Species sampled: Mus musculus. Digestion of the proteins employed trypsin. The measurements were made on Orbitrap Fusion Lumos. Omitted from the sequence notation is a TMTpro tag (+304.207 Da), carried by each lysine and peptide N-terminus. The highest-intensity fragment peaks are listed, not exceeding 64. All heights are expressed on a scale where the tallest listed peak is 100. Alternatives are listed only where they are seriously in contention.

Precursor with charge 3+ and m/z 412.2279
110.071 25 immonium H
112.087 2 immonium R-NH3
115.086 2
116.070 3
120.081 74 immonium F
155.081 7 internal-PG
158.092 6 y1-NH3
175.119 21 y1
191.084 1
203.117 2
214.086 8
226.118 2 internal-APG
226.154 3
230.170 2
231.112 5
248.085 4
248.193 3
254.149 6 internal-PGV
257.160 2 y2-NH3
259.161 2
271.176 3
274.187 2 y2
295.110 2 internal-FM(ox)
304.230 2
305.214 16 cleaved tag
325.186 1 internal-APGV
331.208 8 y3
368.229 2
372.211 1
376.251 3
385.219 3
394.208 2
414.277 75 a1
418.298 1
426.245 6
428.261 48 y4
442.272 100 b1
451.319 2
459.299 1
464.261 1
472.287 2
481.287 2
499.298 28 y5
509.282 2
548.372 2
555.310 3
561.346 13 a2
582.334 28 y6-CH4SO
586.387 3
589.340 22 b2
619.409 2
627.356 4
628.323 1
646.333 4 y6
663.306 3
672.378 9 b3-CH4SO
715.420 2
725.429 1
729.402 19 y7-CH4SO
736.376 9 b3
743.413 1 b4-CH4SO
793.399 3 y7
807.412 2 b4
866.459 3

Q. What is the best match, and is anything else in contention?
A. HFM(ox)APGVR
Probability correct: 0.99
Other candidates: none in contention

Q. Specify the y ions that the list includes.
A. y1, y2, y3, y4, y5, y6 and y7.

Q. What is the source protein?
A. Acyl-coenzyme A thioesterase 3 (Acot3, Q9QYR7), residues 139 to 146; the same sequence is also encoded elsewhere (other genes: 4).

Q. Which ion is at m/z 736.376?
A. The peak at m/z 736.376 belongs to b3, i.e. the first 3 residues (HFM), charge 1+.

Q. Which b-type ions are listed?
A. b1, b2, b3 and b4.